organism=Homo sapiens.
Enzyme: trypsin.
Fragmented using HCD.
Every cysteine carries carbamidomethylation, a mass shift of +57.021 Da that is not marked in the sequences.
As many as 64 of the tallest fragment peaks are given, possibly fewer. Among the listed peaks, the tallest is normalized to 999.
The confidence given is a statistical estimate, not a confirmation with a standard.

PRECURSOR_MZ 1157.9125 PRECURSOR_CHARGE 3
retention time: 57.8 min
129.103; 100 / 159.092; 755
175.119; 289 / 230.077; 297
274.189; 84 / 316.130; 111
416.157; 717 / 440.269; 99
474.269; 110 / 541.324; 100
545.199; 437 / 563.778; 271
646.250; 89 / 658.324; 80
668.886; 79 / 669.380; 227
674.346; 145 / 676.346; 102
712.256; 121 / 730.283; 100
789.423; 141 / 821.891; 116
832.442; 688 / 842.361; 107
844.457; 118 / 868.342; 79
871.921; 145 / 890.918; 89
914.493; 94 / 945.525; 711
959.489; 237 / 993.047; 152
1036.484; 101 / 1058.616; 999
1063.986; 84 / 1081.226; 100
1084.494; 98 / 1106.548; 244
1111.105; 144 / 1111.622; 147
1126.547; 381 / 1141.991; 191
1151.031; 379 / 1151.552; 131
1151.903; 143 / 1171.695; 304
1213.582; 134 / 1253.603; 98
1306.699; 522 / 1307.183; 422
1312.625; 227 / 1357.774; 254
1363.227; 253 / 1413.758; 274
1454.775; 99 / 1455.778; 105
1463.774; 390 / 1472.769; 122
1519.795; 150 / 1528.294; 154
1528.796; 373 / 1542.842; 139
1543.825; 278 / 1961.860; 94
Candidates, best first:
1. NDWETTIEN[Deamidated]FHVVETLADNAIIIYQTHKR - 95%
PTMs: deamidation on N9
Molecular formula: C155H235N41O50
Monoisotopic mass: 3470.7106 Da
Matched intensity: 60%
Protein match: Ceramide transfer protein (CERT1, Q9Y5P4)
Residues: 469-497
Taxon: Homo sapiens
Residues whose order the peaks leave open: N1-D2, E8-F10, H11-V12, V13-L16, A17-A20, H27-K28
Assigned peaks:
mz,ion
175.119,y1
440.269,y3
541.324,y4
669.380,y5
832.442,y6
945.525,y7
1058.616,y8
1171.695,y9
1542.842,y13
993.047,y17^2+
1111.105,y19^2+
1306.699,y22^2+
1363.227,y23^2+
1413.758,y24^2+
1528.796,y26^2+
230.077,b2
416.157,b3
545.199,b4
646.250,b5
1151.031,b20^2+
1454.775,y12-NH3
1455.778,y25-NH3^2+
1519.795,y26-H2O^2+
842.361,b7-H2O
1151.903,parent-H2O^3+
316.130,WE internal
159.092,Imm-W